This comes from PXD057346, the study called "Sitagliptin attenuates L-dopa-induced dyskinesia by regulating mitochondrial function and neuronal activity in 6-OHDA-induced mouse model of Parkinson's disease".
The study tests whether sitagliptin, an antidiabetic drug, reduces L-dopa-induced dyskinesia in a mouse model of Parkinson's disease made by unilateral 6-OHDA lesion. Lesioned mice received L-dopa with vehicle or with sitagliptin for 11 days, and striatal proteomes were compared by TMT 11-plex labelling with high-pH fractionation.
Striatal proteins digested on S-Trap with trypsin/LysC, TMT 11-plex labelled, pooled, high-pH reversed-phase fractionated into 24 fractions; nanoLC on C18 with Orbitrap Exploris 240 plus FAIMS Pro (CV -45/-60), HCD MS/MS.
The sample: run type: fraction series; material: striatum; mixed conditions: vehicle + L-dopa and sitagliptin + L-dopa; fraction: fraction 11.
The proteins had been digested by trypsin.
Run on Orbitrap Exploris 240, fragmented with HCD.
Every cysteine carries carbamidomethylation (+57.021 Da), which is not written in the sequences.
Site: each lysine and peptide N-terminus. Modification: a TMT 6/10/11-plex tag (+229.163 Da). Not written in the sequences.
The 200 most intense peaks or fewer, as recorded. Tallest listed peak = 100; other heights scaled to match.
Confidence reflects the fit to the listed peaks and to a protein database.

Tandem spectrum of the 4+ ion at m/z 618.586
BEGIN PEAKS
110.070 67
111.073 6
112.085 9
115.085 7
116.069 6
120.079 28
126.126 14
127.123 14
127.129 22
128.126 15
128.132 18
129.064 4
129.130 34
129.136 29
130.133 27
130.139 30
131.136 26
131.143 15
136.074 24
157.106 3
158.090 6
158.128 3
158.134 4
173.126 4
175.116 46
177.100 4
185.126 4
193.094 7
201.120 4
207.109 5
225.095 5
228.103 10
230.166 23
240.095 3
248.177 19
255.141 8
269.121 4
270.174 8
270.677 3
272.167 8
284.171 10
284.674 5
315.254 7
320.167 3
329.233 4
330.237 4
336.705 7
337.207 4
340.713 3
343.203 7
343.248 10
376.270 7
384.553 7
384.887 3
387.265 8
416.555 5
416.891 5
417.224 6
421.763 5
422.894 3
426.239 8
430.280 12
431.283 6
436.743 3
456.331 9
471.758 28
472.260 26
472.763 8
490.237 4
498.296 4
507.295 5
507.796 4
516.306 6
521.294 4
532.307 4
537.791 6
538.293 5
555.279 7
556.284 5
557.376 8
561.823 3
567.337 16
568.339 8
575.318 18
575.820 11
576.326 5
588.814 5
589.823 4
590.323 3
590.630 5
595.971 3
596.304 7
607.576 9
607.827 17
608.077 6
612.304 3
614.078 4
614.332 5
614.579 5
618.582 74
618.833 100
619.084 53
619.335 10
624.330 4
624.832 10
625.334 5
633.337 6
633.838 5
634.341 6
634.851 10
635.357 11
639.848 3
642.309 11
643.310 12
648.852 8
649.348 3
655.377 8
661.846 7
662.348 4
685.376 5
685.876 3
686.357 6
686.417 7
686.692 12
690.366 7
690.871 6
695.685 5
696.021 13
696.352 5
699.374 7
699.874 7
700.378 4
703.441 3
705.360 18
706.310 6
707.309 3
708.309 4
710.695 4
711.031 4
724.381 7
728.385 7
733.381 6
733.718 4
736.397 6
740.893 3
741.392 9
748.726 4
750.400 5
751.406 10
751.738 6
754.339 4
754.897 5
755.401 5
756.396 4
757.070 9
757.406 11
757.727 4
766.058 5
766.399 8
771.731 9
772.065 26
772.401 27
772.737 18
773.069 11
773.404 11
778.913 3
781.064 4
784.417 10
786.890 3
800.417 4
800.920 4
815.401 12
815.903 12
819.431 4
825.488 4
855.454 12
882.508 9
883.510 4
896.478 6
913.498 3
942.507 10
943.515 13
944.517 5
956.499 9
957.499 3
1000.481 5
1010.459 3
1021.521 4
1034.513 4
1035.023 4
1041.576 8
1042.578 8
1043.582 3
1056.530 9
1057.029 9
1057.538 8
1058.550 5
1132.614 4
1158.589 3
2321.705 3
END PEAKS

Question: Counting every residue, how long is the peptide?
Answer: Residue count: 19.

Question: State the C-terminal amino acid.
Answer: Arginine, R.

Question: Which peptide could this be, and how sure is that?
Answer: ILTERGYSFTTTAEREIVR (0.99)

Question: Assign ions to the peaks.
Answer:
- 112.09: imm(R-17)
- 120.08: imm(F)
- 126.13: reporter
- 127.12: reporter
- 127.13: reporter
- 128.13: reporter
- 128.13: reporter
- 129.13: reporter
- 129.14: reporter
- 130.13: reporter
- 130.14: reporter
- 131.14: reporter
- 131.14: reporter
- 136.07: imm(Y)
- 157.11: y1-18
- 158.09: y1-17
- 175.12: y1
- 230.17: intact tag
- 315.25: a1
- 336.71: y5^2
- 337.21: y5^2 M+1
- 343.25: b1
- 387.27: y3
- 421.76: b5^2
- 436.74: y7^2
- 456.33: b2
- 498.30: y4-18
- 516.31: y4
- 537.79: y9^2
- 538.29: y9^2 M+1
- 557.38: b3
- 575.32: b8^2
- 575.82: b8^2 M+1
- 576.33: b8^2 M+2
- 595.97: y15^3
- 614.08: precursor-18^4
- 614.33: precursor-18^4 M+1
- 614.58: precursor-18^4 M+2
- 618.58: precursor^4
- 618.83: precursor^4 M+1
- 619.08: precursor^4 M+2
- 619.34: precursor^4 M+3
- 639.85: b9-18^2
- 648.85: b9^2
- 649.35: b9^2 M+1
- 655.38: y5-17
- 661.85: y11^2
- 662.35: y11^2 M+1
- 686.42: b4
- 690.37: b10-18^2
- 690.87: b10-18^2 M+1
- 695.69: b16^3
- 699.37: b10^2
- 699.87: b10^2 M+1
- 700.38: b10^2 M+2
- 705.36: y12^2
- 733.38: b17^3
- 733.72: b17^3 M+1
- 740.89: b11-18^2
- 766.40: b18^3
- 784.42: y6-17
- 786.89: y13^2
- 800.42: b12^2
- 800.92: b12^2 M+1
- 815.40: y14^2
- 815.90: y14^2 M+1
- 825.49: b5-17
- 855.45: y7-17
- 882.51: b6-17
- 883.51: b6-17 M+1
- 956.50: y8-17
- 957.50: y8-17 M+1
- 1034.51: b16-17^2
- 1035.02: b16-17^2 M+1
- 1056.53: y18-17^2
- 1057.03: y18-17^2 M+1
- 1057.54: y18-17^2 M+2
- 1158.59: y10-17
Probable co-eluting peptide: VTHLFDVHSLEQQSEM(+15.99)APR, charge 4, m/z 618.06; its peaks: y2 272.17, y3 343.20, b2 430.28, y4 490.24, b3 567.34, y6 706.31, b6 942.51, b7 1041.58